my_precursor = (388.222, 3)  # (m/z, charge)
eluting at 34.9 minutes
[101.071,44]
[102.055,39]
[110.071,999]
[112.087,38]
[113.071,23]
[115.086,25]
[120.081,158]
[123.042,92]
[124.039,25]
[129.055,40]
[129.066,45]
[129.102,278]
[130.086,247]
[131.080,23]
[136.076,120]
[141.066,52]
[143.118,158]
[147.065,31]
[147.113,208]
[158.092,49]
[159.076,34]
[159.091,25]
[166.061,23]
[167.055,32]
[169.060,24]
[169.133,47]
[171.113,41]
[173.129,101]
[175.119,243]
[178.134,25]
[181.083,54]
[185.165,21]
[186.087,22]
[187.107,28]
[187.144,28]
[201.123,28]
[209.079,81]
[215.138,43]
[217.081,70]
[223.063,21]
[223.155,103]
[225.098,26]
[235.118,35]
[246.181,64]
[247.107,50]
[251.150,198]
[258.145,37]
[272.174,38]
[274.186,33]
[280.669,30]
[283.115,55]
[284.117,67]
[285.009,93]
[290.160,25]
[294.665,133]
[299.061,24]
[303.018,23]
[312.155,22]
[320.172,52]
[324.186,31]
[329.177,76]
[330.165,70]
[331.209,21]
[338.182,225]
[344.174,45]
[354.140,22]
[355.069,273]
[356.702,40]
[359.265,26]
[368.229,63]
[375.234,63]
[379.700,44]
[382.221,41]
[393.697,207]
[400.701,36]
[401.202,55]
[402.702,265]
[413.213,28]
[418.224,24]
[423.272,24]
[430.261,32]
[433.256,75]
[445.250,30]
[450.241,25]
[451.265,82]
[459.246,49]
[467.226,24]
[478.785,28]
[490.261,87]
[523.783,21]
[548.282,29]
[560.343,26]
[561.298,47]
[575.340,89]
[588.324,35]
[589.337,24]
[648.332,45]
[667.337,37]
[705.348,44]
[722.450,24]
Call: HLSLHSELVK
Conf.: 0.99
Molecular formula: C52H87N15O15
Calculated mass: 1161.6506 Da
Share of listed intensity explained: 54%
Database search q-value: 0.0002
Assignments: 102.055 Imm-E, 110.071 Imm-H, 129.102 y1-H2O, 130.086 y1-NH3, 147.113 y1, 173.129 int. LS-CO, 201.123 int. LS, 217.081 int. SE, 223.155 a2, 225.098 int. HS, 246.181 y2, 251.150 b2, 294.665 b5++, 312.155 int. SEL-H2O, 320.172 b3-H2O, 329.177 b6-H2O++, 330.165 int. SEL, 338.182 b3, 354.140 int. HSE, 356.702 y6++, 359.265 y3, 382.221 prec-H2O+++, 393.697 b7-H2O++, 402.702 b7++, 423.272 a4, 433.256 b4-H2O, 450.241 b8-H2O++, 451.265 b4, 459.246 b8++, 467.226 int. LHSE, 575.340 y5, 588.324 b5

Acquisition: Proteolysis was carried out with trypsin. Instrument used: Q Exactive HF. Fragmentation used: HCD.